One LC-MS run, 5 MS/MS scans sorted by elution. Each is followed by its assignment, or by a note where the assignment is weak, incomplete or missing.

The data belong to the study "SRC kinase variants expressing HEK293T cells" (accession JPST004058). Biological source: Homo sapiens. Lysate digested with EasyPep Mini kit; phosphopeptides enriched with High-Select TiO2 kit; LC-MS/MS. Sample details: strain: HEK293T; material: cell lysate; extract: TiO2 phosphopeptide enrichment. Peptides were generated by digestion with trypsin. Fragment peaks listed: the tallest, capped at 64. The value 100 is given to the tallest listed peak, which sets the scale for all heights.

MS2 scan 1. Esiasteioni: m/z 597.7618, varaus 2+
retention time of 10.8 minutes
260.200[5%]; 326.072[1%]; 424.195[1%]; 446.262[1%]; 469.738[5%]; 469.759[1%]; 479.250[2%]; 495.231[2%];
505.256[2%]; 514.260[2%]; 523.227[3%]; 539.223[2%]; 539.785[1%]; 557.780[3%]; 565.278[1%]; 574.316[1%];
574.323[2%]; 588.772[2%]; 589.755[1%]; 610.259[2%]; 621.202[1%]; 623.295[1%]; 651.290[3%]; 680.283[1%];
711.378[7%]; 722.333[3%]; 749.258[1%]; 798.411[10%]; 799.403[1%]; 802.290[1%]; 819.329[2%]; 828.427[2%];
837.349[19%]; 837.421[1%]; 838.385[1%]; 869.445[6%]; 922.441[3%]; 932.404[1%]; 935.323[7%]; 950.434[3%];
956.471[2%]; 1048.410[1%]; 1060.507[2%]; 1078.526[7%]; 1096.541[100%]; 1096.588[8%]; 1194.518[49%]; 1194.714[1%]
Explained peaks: [(1194.518, "p+"), (837.349, "b9-H3PO4+"), (798.411, "y7+"), (711.378, "y6+"), (935.323, "b9+"), (869.445, "y8+"), (260.200, "y2+"), (469.738, "y9-H3PO4++"), (950.434, "b10-H3PO4+"), (523.227, "b6-H3PO4+"), (651.290, "b7-H3PO4+"), (574.323, "y5+"), (505.256, "y10-H3PO4++"), (621.202, "b6+"), (326.072, "b3+"), (446.262, "y4+"), (749.258, "b7+"), (424.195, "int. ASHQ"), (1048.410, "b10+"), (802.290, "b8-H2O+")]
ID: SAS[+79.9663]ASHQADIK
Confidence: leaning
Close rivals: S[+79.9663]ASASHQADIK - doubtful

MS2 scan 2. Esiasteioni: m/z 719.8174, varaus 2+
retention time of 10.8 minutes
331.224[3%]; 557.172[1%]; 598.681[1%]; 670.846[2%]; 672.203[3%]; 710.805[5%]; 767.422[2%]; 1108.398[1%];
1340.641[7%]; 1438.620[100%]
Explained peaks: [(1438.620, "p+"), (710.805, "p-H2O++"), (331.224, "y2+"), (672.203, "b5+"), (767.422, "y6+"), (1108.398, "b9+"), (557.172, "b4+")]
ID: GQY[+79.9663]QDHAIDRR
Confidence: fairly confident

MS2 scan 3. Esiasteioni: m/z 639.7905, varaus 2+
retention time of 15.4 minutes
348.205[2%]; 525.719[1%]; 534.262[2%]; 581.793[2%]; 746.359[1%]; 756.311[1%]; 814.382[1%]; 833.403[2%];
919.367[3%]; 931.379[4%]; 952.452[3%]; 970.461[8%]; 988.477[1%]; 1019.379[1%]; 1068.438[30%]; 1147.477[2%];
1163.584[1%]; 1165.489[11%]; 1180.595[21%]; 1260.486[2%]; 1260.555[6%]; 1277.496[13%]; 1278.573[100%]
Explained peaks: [(1278.573, "p+"), (1068.438, "y9+"), (1165.489, "y10+"), (970.461, "y9-H3PO4+"), (931.379, "y8+"), (348.205, "b3+"), (534.262, "y10-H3PO4++"), (833.403, "y8-H3PO4+"), (1147.477, "y10-H2O+"), (525.719, "y9-H2O++"), (1019.379, "b9+")]
ID: LPHSS[+79.9663]SSENIK
Confidence: doubtful
Close rivals: LPHSSSS[+79.9663]ENIK - doubtful; LPHS[+79.9663]SSSENIK - doubtful; LPHSSS[+79.9663]SENIK - doubtful

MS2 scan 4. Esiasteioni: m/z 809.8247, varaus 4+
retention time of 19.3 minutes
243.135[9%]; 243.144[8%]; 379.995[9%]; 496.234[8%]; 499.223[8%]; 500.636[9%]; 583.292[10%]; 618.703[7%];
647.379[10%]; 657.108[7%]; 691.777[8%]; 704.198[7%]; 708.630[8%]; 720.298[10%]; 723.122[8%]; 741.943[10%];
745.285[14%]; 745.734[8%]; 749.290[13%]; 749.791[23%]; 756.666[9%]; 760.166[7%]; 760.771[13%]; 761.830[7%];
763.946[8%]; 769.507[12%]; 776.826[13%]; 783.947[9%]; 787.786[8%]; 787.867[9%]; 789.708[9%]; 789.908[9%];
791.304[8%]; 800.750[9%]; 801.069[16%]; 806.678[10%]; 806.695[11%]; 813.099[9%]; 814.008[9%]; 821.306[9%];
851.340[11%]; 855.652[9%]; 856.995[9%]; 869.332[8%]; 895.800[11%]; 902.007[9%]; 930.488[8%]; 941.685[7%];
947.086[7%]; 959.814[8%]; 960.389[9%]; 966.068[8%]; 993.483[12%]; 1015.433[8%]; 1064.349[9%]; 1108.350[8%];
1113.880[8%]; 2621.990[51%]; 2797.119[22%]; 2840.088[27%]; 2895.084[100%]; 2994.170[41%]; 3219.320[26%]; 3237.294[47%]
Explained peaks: [(2895.084, "y27+"), (2621.990, "y24+"), (2994.170, "y28+"), (2797.119, "y27-H3PO4+"), (749.290, "y28++++"), (851.340, "y7+"), (583.292, "y5+"), (855.652, "y23+++"), (243.135, "b2+"), (783.947, "y21+++"), (499.223, "y9-H3PO4++"), (496.234, "b5-H2O+"), (791.304, "y14-NH3++")]
ID: ELVGDTGSQEGDHEPSGSETEEDTS[+79.9663]SSPHR
Confidence: doubtful
Close rivals: ELVGDTGSQEGDHEPSGSETEEDT[+79.9663]SSSPHR - doubtful; ELVGDTGS[+79.9663]QEGDHEPSGSETEEDTSSSPHR - doubtful; ELVGDT[+79.9663]GSQEGDHEPSGSETEEDTSSSPHR - doubtful

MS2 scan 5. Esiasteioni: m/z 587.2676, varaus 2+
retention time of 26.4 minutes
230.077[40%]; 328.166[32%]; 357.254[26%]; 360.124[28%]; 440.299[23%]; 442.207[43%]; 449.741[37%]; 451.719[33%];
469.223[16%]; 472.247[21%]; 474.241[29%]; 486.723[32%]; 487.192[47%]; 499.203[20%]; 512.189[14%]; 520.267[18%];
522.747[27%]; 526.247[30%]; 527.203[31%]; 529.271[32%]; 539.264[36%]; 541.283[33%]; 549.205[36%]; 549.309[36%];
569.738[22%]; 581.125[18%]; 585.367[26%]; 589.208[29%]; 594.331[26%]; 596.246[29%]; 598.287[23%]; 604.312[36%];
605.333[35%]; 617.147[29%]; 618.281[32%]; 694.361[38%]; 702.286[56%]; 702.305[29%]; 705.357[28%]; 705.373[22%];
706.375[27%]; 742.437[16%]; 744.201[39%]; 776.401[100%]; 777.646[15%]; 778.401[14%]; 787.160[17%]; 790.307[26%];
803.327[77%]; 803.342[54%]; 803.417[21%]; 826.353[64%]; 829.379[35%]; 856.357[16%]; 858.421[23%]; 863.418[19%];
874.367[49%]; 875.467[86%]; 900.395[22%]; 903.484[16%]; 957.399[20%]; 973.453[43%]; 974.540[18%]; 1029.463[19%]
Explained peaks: [(776.401, "y8-H3PO4+"), (875.467, "y9-H3PO4+"), (702.286, "y6+"), (803.342, "y7+"), (874.367, "y8+"), (973.453, "y9+"), (604.312, "y6-H3PO4+"), (589.208, "y5+"), (705.357, "y7-H3PO4+"), (522.747, "y10++"), (472.247, "b5+"), (856.357, "y8-H2O+")]
ID: EAVATIMS[+79.9663]GSK
Confidence: leaning
Close rivals: EAVATIMSGS[+79.9663]K - doubtful